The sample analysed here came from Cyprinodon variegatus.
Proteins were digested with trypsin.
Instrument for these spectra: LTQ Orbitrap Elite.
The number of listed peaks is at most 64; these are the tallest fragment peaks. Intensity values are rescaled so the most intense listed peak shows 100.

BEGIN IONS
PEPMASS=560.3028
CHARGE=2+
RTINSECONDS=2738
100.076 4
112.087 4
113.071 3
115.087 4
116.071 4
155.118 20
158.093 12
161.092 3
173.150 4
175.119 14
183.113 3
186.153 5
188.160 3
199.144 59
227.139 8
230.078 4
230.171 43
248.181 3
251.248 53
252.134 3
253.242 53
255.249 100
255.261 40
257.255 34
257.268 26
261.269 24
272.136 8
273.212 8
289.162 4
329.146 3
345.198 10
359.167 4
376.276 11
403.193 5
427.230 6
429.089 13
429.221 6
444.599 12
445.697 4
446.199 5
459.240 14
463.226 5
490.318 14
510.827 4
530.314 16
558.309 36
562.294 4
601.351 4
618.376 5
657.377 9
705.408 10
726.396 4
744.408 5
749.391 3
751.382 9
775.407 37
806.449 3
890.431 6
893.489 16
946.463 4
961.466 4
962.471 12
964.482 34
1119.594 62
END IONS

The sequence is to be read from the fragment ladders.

Precursor at m/z 560.3028 and 2+, hence neutral mass 1118.591 Da.

y series, C-terminal end first, starting from the mass of water plus a proton (19.018):
y1 175.119: +156.101 = R
y? 289.162: +114.043 = maybe N, or G + G
y? 463.226: +174.064 = maybe S + S
y? 562.294: +99.068 = V
y? 775.407: +213.113 = a gap that may be G + R, or N + V (this step gives no order)
Step from the last y ion to MH+: 344.19 = D with the terminal +229.16

b ions, from the N-terminus, starting at a proton (1.007):
b1 345.198: +344.191 = D with the terminal +229.16
b? 459.240: +114.042 = maybe N, or G + G
b? 558.309: +99.069 = V
b? 657.377: +99.068 = V
b? 744.408: +87.031 = S

Between the cleavages of b 744.408 and y 289.162, by the precursor mass: 87.04 = S

So far the sequence reads (tmt)-D<114.042>VVSS<114.043>R, with masses in place of the unread parts.

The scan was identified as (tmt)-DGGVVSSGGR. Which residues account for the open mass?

114.042 Da is GG, whose residues add up to 114.043.
114.043 Da is GG, whose residues add up to 114.043.
The whole peptide comes to 1118.588 Da, against 1118.591 measured.

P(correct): 0.99
Fragment matches: p+ at 1119.594, tag ion at 230.171, y9+ at 775.407, b4+ at 558.309, a4+ at 530.314, y1+ at 175.119, b3+ at 459.240, y1-NH3+ at 158.093, b1+ at 345.198, b5+ at 657.377, y3-NH3+ at 272.136, y5-NH3+ at 446.199, y5+ at 463.226, b6+ at 744.408, imm R-NH3 at 112.087, y4-NH3+ at 359.167, y6+ at 562.294, b6-H2O+ at 726.396, y3+ at 289.162